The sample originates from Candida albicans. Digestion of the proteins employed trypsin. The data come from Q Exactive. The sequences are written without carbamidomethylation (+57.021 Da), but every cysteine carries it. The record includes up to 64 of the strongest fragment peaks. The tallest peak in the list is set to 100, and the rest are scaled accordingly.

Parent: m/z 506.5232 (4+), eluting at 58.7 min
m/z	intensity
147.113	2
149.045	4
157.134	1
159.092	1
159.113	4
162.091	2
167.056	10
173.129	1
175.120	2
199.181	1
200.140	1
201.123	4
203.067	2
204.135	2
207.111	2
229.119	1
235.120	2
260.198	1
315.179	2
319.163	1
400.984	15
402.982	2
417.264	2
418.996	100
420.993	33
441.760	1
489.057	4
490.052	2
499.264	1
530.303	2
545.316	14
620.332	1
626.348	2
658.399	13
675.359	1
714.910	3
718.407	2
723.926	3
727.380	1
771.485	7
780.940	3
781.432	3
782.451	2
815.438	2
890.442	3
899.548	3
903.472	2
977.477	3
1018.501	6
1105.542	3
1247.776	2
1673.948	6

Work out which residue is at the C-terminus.
Lysine (K)

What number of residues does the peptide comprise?
Number of residues: 16.

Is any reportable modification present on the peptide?
No, none to report.

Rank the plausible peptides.
  FSDLDNRLYQILQNRK (confident)

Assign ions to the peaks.
  147.113 y1
  545.316 y4
  658.399 y5
  771.485 y6
  899.548 y7
  780.940 y12(2+)
  1673.948 y13
  441.760 y7-17(2+)
  714.910 y11-17(2+)
  207.111 a2